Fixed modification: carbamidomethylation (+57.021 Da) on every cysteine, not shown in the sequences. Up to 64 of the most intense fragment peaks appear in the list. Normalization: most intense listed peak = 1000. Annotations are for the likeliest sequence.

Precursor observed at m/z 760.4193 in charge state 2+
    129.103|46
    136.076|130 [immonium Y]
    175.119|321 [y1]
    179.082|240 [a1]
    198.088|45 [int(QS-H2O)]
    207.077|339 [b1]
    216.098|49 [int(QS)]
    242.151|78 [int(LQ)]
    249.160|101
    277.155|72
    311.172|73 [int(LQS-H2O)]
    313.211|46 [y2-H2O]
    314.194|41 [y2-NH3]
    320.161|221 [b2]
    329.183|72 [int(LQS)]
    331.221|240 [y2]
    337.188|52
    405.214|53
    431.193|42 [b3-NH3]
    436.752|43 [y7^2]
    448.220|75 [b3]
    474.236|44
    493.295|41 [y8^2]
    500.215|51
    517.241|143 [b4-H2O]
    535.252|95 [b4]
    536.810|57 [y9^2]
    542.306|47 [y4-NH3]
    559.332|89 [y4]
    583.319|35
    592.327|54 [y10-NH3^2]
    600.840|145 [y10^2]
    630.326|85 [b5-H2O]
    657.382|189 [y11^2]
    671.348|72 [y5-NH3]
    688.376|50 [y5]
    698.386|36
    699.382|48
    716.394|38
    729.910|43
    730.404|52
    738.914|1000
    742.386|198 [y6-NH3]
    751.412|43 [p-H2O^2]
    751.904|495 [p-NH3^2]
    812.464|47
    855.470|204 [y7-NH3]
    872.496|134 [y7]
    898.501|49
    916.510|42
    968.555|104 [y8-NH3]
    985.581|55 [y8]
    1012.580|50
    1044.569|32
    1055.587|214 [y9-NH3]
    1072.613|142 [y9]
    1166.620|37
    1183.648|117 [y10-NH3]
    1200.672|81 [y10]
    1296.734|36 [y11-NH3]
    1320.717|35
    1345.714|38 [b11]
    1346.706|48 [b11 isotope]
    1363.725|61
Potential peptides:
* (+43.01)-YLQSLLAEVERR | 99%
Modified residues: carbamylation on the N-terminus
Formula: C66H110N20O21
Calculated mass: 1518.8154 Da
Precursor mass error: +5.7 ppm
Share of listed intensity explained: 71%
Source protein: Luc7-like protein 3 (LUC7L3, O95232)
Residues: 88-99
Protein's organism: Homo sapiens
Measured neutral mass: 1518.824 Da
Residues whose order the peaks leave open: L6-A7, V9-E10

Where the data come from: Species: Homo sapiens. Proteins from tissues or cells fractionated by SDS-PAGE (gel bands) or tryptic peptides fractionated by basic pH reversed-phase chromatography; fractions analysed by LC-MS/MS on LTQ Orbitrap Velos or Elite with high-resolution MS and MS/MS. The sample: clinical group: histologically normal; time: adult; material: natural killer cells; extract: basic reversed-phase peptide fractionation; method: basic reversed-phase fractionation, LTQ Orbitrap Elite; fraction: 28. The protease used was trypsin. Fragmented by HCD.